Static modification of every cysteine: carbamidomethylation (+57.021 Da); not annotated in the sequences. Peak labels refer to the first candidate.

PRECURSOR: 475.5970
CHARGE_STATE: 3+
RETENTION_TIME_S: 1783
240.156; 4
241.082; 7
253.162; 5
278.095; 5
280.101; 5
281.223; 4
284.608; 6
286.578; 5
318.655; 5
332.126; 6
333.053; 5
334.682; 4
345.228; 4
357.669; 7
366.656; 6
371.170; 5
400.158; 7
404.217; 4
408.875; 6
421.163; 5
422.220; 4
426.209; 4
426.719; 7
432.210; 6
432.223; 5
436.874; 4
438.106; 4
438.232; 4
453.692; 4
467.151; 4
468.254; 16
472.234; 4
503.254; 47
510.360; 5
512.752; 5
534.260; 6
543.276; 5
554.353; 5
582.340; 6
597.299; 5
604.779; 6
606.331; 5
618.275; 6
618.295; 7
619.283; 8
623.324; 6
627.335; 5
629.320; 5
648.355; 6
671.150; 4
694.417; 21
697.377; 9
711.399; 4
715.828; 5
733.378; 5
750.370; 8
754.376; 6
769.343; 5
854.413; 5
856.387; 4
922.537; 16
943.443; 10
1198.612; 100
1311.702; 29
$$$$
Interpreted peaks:
- 432.223: y4
- 503.254: y5
- 618.275: y6
- 943.443: y9
- 472.234: y9(2+)
- 1198.612: y11
- 1311.702: y12
- 694.417: b6
- 922.537: b8
- 357.669: y7-17(2+)
- 468.254: int(VRPD)
Top hit: LIVRPDIDAAEGR [99%]
Theoretical neutral mass: 1423.7783 Da; Precursor mass error: -6.4 ppm; Matched intensity: 48%; Bonds covered: 7 of 12; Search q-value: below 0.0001; From protein: GNAT family N-acetyltransferase (CCNA_02239, A0A0H3C9C0); Protein positions: 123-135; Organism: Caulobacter vibrioides; Observed mass: 1423.769 Da; Residues whose order the peaks leave open: V3-R4, P5-D6, A10-R13

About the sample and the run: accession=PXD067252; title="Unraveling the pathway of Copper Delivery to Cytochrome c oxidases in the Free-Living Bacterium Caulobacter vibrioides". The sample comes from Caulobacter vibrioides NA1000. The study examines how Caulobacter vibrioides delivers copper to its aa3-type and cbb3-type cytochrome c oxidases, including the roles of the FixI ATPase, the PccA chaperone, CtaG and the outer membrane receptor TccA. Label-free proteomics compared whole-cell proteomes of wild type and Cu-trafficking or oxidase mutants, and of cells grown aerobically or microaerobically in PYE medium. Washed cell pellets lysed by pressure disruption with 0.01% SDS; FASP with DTT/iodoacetamide and overnight trypsin digestion; nanoElute C18 25 cm nano-LC coupled to timsTOF Pro, DDA-PASEF, Mascot search. Sample details: strain: NA1000; material: whole cells. The digestion used trypsin. Mass spectrometer used: timsTOF Pro.